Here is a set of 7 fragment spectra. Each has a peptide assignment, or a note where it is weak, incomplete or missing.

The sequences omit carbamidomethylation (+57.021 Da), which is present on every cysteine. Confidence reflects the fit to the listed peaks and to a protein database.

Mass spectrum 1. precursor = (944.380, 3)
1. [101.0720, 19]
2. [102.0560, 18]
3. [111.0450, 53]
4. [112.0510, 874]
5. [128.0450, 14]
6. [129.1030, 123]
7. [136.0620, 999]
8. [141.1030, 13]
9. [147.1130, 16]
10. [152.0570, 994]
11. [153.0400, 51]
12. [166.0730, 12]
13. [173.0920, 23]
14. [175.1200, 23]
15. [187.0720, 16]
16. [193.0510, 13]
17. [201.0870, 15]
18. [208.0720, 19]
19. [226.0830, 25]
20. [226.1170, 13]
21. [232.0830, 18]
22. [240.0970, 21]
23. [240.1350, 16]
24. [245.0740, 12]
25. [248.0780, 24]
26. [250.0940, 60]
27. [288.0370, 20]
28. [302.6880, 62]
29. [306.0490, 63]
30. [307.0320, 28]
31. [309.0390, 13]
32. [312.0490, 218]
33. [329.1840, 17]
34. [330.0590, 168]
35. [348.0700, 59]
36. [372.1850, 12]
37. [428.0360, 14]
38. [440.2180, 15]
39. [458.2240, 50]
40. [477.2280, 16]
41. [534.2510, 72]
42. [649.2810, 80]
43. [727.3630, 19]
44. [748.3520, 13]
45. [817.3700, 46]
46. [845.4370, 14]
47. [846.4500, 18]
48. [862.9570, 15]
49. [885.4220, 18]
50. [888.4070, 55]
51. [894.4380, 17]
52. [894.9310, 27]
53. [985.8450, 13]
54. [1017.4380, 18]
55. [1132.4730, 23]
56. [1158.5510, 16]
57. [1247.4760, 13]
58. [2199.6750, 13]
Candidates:
#1 AEKEPATASSGEEQADDEAS(+79.97)VDGSQDK - 90%
Peaks accounted for: y_1 147.1130, y_4 477.2280, y_5 534.2510, y_6 649.2810, y_7 748.3520, b_2 201.0870, b_3 329.1840, b_4 458.2240, b_7 727.3630, b_9 885.4220, y_1-H2O 129.1030, y_3-H2O 372.1850, y_8-H3PO4 817.3700, y_9-H3PO4 888.4070, y_10-H3PO4 1017.4380, y_11-H3PO4 1132.4730, b_4-H2O 440.2180, a_2 173.0920, immonium Q 101.0720, immonium E 102.0560

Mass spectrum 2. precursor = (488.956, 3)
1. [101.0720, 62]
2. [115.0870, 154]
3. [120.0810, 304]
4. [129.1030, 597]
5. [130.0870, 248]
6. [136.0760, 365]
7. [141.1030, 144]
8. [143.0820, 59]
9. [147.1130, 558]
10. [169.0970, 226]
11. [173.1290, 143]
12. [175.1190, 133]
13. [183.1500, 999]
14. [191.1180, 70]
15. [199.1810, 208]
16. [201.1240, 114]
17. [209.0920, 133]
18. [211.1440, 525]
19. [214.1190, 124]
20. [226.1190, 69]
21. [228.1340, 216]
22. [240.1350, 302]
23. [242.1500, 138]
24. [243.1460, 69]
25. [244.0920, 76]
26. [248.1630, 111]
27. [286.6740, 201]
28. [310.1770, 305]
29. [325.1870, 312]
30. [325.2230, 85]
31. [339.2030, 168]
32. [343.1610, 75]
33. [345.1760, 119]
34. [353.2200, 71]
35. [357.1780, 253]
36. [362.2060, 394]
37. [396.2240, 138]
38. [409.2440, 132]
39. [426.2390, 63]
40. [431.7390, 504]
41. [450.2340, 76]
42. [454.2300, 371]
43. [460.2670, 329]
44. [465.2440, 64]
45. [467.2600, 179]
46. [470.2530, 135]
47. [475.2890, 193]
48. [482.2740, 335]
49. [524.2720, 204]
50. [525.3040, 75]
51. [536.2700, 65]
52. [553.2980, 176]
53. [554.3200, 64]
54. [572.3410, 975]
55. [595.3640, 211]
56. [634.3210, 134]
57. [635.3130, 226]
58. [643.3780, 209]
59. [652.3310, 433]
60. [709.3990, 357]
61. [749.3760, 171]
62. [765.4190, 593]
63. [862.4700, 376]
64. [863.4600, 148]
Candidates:
#1 NKPAALNLAPLNTK - 99%
Peaks accounted for: y_1 147.1130, y_2 248.1630, y_3 362.2060, y_4 475.2890, y_5 572.3410, y_5 2+ 286.6740, y_6 643.3780, b_2 243.1460, b_5 482.2740, b_6 595.3640, b_7 709.3990, y_1-H2O 129.1030, y_1-NH3 130.0870, y_3-NH3 345.1760, b_2-NH3 226.1190, b_5-NH3 465.2440, internal PAA 240.1350, internal PLN 325.1870, internal PAAL 353.2200, internal NLAP 396.2240, internal PLNT 426.2390, internal PAALN 467.2600

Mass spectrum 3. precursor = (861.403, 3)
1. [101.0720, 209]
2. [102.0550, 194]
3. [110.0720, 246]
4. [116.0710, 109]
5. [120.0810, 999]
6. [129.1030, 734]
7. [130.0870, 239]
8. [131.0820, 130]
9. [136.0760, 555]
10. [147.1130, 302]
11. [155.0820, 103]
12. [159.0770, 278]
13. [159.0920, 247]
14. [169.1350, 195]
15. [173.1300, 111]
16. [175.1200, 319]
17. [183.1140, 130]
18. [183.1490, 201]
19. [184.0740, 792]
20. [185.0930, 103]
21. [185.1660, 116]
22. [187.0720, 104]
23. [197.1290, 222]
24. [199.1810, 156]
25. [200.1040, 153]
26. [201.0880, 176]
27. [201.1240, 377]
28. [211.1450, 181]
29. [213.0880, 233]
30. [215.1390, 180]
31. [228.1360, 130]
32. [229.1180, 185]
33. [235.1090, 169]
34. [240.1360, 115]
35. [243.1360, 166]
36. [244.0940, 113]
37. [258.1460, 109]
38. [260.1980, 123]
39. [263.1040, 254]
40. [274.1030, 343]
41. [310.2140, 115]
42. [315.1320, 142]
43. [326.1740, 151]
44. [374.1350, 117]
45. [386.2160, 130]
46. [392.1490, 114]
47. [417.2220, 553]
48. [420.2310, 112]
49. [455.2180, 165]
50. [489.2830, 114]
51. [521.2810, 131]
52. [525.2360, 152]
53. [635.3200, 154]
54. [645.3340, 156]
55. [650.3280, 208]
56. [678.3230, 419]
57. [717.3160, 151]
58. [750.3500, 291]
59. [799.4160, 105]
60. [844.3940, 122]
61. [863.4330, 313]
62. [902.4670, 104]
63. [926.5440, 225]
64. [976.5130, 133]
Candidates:
#1 EVAQDFPDIEFDAELLDNTCLK - 90%
Peaks accounted for: y_1 147.1130, y_2 260.1980, y_3 420.2310, y_4 521.2810, y_5 635.3200, y_6 750.3500, y_7 863.4330, y_8 976.5130, b_2 229.1180, y_1-H2O 129.1030, y_1-NH3 130.0870, b_5-H2O 525.2360, a_1 102.0550, a_2 201.1240, internal AQD 315.1320, internal PDI 326.1740, internal EFD-H2O 374.1350, internal EFD 392.1490, internal PDIE 455.2180, internal PDIEFD 717.3160, immonium Q 101.0720, immonium F 120.0810

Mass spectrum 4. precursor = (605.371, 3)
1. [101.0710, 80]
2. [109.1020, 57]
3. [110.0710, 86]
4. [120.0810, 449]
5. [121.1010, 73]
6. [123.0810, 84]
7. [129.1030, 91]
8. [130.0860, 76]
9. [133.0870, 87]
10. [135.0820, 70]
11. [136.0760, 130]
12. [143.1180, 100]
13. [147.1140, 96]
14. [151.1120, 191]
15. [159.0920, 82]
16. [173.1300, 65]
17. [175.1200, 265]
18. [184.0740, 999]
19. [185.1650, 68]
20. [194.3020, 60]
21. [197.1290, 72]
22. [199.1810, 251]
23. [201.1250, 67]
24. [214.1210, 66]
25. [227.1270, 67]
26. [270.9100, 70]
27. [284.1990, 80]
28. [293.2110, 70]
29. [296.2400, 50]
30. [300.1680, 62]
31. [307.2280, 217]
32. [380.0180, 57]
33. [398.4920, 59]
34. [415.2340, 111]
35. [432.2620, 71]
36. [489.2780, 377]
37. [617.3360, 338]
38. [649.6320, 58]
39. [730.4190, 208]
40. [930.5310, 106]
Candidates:
#1 LLGFVGLIASLLQGGVTR - 90%
Peaks accounted for: y_1 175.1200, y_4 432.2620, y_5 489.2780, y_6 617.3360, y_7 730.4190, y_9 930.5310, b_3 284.1990, y_4-NH3 415.2340, y_6-H2O 2+ 300.1680, a_2 199.1810, internal SL-CO 173.1300, internal SL 201.1250, immonium Q 101.0710, immonium F 120.0810

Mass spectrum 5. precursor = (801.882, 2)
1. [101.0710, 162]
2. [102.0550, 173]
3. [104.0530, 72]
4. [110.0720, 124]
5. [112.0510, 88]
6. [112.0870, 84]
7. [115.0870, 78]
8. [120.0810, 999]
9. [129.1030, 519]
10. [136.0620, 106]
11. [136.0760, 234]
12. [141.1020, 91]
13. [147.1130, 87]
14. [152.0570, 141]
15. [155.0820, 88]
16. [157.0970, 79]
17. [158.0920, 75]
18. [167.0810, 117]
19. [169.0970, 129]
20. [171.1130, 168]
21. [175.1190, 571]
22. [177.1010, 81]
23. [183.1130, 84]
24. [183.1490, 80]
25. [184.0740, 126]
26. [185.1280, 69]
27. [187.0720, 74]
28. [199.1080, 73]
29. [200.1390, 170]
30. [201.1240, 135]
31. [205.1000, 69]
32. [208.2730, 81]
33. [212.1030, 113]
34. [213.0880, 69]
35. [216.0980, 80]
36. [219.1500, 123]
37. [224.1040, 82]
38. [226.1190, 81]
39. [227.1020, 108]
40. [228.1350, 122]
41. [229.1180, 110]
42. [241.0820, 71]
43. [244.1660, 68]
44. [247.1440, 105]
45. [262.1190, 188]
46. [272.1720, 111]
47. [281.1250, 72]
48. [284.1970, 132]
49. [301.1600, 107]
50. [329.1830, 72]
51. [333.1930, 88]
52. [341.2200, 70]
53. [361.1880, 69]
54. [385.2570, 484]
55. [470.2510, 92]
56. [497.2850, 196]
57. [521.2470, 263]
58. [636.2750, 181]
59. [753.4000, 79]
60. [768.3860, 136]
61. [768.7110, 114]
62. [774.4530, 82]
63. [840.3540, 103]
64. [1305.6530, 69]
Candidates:
#1 AKS(+79.97)ETTMSAAELKR - 25%
#2 AKSET(+79.97)TMSAAELKR - 20%
#3 AKSETT(+79.97)MSAAELKR - 10%
Positional isomers that this scan does not fully resolve.
Peaks accounted for under the best match: y_1 175.1190, y_7 774.4530, b_2 200.1390, y_1-NH3 158.0920, y_12-H3PO4 1305.6530, b_2-NH3 183.1130, immonium E 102.0550, immonium M 104.0530, immonium R-NH3 112.0870

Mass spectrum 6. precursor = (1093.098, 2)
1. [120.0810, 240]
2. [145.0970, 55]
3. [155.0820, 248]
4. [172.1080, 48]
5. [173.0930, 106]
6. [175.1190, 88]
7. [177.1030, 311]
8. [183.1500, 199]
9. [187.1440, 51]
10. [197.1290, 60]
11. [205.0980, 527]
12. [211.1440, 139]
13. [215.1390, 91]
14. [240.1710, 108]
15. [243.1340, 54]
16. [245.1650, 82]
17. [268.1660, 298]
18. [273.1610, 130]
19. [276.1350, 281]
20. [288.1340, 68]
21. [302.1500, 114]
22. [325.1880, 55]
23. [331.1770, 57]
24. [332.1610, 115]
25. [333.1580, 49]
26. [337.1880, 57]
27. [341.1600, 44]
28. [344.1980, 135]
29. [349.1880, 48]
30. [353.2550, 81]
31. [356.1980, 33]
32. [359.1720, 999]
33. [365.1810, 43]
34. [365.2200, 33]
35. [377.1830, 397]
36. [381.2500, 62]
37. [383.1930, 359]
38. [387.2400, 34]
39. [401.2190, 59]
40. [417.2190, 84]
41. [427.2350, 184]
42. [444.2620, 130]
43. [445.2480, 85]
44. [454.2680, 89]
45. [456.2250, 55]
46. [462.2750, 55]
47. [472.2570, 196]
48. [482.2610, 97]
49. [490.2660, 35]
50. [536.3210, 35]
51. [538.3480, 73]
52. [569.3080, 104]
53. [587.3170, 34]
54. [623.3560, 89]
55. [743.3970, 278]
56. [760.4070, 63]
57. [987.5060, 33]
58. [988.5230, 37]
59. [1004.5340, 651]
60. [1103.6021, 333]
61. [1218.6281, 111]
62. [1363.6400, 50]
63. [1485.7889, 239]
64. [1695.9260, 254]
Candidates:
#1 GFATIPLPGIDVPFHSTFLR - 99%
Peaks accounted for: y_1 175.1190, y_4 536.3210, y_5 623.3560, y_6 760.4070, y_8 1004.5340, y_9 1103.6021, y_10 1218.6281, y_13 1485.7889, y_13 2+ 743.3970, y_15 1695.9260, b_2 205.0980, b_3 276.1350, b_4 377.1830, b_5 490.2660, b_6 587.3170, y_8-NH3 987.5060, b_4-H2O 359.1720, b_5-H2O 472.2570, b_6-H2O 569.3080, a_2 177.1030, a_4 349.1880, a_5 462.2750, internal AT-CO 145.0970, internal PG 155.0820, internal AT 173.0930, internal IP-CO 183.1500, internal TI-CO 187.1440, internal VP 197.1290, internal IP 211.1440, internal TI 215.1390, internal LPG 268.1660, internal VPF 344.1980, internal PLPG 365.2200, internal LPGI 381.2500, internal PGID 383.1930, internal PGIDV 482.2610, immonium F 120.0810

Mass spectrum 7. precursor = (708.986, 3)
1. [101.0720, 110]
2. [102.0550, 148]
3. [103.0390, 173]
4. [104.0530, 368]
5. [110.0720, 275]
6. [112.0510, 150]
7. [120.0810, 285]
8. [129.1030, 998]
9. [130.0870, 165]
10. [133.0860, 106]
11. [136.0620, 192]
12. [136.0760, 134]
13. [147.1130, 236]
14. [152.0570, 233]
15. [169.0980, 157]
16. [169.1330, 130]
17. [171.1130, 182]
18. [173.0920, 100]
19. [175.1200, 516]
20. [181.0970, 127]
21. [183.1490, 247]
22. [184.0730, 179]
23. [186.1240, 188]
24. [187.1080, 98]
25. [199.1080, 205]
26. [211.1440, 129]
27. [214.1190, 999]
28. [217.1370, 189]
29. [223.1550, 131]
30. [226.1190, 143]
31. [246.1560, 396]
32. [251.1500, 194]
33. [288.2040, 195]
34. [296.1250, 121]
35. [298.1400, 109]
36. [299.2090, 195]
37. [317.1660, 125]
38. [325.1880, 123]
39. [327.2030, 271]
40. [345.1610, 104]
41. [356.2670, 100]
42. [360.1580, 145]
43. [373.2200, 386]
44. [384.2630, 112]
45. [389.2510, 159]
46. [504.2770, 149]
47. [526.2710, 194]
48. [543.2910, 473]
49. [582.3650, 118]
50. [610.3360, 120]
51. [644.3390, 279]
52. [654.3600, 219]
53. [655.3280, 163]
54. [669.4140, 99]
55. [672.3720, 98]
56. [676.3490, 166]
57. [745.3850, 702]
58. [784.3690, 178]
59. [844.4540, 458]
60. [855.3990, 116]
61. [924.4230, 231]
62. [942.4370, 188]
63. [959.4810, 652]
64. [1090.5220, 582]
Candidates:
#1 HLGFAEEAS(+79.97)MGAATPTTPTR - 85%
#2 HLGFAEEASMGAAT(+79.97)PTTPTR - 10%
Positional isomers that this scan does not fully resolve.
Peaks accounted for under the best match: y_1 175.1200, y_3 373.2200, y_6 672.3720, y_8 844.4540, b_2 251.1500, b_5 526.2710, b_6 655.3280, b_7 784.3690, b_8 855.3990, y_6-H2O 654.3600, b_9-H3PO4 924.4230, a_2 223.1550, immonium E 102.0550, immonium M 104.0530, immonium H 110.0720, immonium F 120.0810

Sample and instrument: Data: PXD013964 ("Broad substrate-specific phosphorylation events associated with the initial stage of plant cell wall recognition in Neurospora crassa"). Sample organism: Neurospora crassa. Proteolytic enzyme: trypsin. Note that the instrument was Q Exactive.